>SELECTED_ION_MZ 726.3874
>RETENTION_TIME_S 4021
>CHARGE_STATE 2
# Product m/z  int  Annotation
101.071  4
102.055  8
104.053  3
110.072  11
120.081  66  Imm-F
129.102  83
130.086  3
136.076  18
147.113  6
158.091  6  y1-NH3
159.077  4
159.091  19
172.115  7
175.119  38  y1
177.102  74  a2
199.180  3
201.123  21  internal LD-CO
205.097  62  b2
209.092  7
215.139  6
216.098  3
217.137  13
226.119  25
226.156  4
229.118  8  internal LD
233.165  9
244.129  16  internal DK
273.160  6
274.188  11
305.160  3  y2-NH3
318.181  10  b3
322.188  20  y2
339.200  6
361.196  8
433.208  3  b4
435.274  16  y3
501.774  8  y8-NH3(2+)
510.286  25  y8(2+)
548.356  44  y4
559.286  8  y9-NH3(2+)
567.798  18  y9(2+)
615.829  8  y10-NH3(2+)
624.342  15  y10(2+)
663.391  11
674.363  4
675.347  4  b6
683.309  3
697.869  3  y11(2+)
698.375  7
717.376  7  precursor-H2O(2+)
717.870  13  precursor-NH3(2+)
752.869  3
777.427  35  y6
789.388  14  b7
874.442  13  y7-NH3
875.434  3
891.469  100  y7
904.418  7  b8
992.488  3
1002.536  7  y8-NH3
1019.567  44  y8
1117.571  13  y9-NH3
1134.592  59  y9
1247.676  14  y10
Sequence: GFLDKNNDLLFR
Conf.: high
Mods: none
Precursor mass error: +2.3 ppm
Backbone bonds with an ion: 11 of 11
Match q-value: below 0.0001
Source protein: Uncharacterized protein (DPMN_013757, A0A9D4S3Y4)
Residues: 188-199
Taxon: Dreissena polymorpha
Neutral mass: 1450.760 Da

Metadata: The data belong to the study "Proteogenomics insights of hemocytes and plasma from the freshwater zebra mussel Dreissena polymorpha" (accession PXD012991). The sample derives from Dreissena polymorpha. Protease: trypsin. Acquisition was done on Q Exactive.